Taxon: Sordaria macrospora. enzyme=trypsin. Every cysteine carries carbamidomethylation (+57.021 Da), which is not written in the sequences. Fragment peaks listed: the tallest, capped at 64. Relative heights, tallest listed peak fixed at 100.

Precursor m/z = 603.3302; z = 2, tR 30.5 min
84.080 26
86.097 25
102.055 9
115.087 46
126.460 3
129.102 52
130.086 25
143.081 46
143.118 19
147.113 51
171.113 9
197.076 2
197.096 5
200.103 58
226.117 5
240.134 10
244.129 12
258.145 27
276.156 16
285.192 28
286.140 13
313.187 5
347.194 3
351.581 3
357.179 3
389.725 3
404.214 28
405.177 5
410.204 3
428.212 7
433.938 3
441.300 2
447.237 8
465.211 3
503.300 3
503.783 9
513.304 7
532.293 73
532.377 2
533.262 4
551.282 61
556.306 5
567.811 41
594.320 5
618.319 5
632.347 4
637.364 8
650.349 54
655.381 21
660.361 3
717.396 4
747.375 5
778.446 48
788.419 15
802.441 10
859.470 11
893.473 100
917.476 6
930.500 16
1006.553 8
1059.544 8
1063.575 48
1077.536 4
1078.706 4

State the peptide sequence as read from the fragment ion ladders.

The neutral mass is 1204.646 Da for the 2+ precursor at m/z 603.3302.

y ladder (C-terminus first), start = water + proton (19.018):
y1 147.113: +128.095 = K
y2 276.156: +129.043 = E
y3 347.194: +71.038 = A
y4 404.214: +57.020 = G
y5 551.282: +147.068 = F
y6 650.349: +99.067 = V
y7 778.446: +128.097 = K
y8 893.473: +115.027 = D
y9 1006.553: +113.080 = L/I
y10 1063.575: +57.022 = G
Interval from the last y ion to the full peptide (MH+): 142.08 = perhaps A + A

We read the b series from the N-terminus, starting from a proton (1.007):
b2 143.081: +142.074 = perhaps A + A
b3 200.103: +57.022 = G
b4 313.187: +113.084 = L/I
b5 428.212: +115.025 = D
b6 556.306: +128.094 = K
b7 655.381: +99.075 = V
b8 802.441: +147.060 = F
b9 859.470: +57.029 = G
b10 930.500: +71.030 = A
b11 1059.544: +129.044 = E
Last b ion to MH+ minus water: 128.10 = K

From these steps alone: [gap 142.074]GLDKVFGAEK. Any L could be I.

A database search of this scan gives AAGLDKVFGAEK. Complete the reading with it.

142.074 Da is AA, whose residues add up to 142.074.
The peptide's calculated mass is 1204.645 Da.

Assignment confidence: 99%
Labelled peaks: 84.080 (imm K-NH3) | 86.097 (imm L/I) | 102.055 (imm E) | 115.087 (a2) | 129.102 (y1-H2O) | 130.086 (y1-NH3) | 143.081 (b2) | 143.118 (internal GL-CO) | 147.113 (y1) | 171.113 (internal GL) | 200.103 (b3) | 244.129 (internal DK) | 258.145 (y2-H2O) | 276.156 (y2) | 285.192 (a4) | 286.140 (internal GLD) | 313.187 (b4) | 347.194 (y3) | 357.179 (internal AGLD) | 389.725 (y7++) | 404.214 (y4) | 405.177 (internal FGAE) | 410.204 (b5-H2O) | 428.212 (b5) | 447.237 (y8++) | 503.783 (y9++) | 532.293 (y10++) | 533.262 (y5-H2O) | 551.282 (y5) | 556.306 (b6) | 567.811 (y11++) | 594.320 (prec-H2O++) | 632.347 (y6-H2O) | 637.364 (b7-H2O) | 650.349 (y6) | 655.381 (b7) | 778.446 (y7) | 802.441 (b8) | 859.470 (b9) | 893.473 (y8) | 930.500 (b10) | 1006.553 (y9) | 1059.544 (b11) | 1063.575 (y10)